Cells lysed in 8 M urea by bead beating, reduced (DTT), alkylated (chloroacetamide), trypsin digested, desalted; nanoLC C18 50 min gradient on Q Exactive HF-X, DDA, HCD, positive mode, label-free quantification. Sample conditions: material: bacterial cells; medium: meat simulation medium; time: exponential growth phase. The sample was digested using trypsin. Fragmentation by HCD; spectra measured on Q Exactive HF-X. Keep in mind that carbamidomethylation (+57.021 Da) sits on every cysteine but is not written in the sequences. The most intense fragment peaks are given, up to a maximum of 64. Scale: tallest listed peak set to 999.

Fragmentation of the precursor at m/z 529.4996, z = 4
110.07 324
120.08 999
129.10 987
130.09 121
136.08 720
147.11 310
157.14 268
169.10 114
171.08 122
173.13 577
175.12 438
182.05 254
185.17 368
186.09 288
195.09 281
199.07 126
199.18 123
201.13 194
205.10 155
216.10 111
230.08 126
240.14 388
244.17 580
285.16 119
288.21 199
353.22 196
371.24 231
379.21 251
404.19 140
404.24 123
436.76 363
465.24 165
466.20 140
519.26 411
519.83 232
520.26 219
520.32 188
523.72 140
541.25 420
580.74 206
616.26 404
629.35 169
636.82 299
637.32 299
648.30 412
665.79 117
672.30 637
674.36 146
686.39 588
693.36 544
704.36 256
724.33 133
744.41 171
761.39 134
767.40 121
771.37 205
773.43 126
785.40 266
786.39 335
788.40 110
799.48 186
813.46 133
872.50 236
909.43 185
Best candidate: VLGHQSYVANDCVMHNDR (confidence 0.99)
PTMs: only the fixed ones; Formula: C87H135N29O29S2; Precursor error: +12.8 ppm; Cleavages seen: 10 of 17; Source protein: DNA mismatch repair protein MutS (mutS, A0A1D2LYB1); Measured neutral mass: 2113.969 Da; Residues the ladder does not order: V1-Y7, N16-D17
Fragment ions:
110.07 324 Imm-H
120.08 999 unassigned
129.10 987 unassigned
130.09 121 unassigned
136.08 720 Imm-Y
147.11 310 unassigned
157.14 268 unassigned
169.10 114 unassigned
171.08 122 unassigned
173.13 577 unassigned
175.12 438 y1
182.05 254 unassigned
185.17 368 a2
186.09 288 unassigned
195.09 281 unassigned
199.07 126 unassigned
199.18 123 unassigned
201.13 194 unassigned
205.10 155 unassigned
216.10 111 unassigned
230.08 126 unassigned
240.14 388 unassigned
244.17 580 unassigned
285.16 119 unassigned
288.21 199 unassigned
353.22 196 unassigned
371.24 231 unassigned
379.21 251 unassigned
404.19 140 y3
404.24 123 unassigned
436.76 363 unassigned
465.24 165 unassigned
466.20 140 y7 2+
519.26 411 unassigned
519.83 232 unassigned
520.26 219 unassigned
520.32 188 unassigned
523.72 140 y8 2+
541.25 420 y4
580.74 206 y9 2+
616.26 404 y10 2+
629.35 169 unassigned
636.82 299 unassigned
637.32 299 unassigned
648.30 412 unassigned
665.79 117 y11 2+
672.30 637 y5
674.36 146 unassigned
686.39 588 unassigned
693.36 544 unassigned
704.36 256 unassigned
724.33 133 unassigned
744.41 171 unassigned
761.39 134 unassigned
767.40 121 b7-H2O
771.37 205 y6
773.43 126 unassigned
785.40 266 b7
786.39 335 unassigned
788.40 110 unassigned
799.48 186 unassigned
813.46 133 unassigned
872.50 236 unassigned
909.43 185 unassigned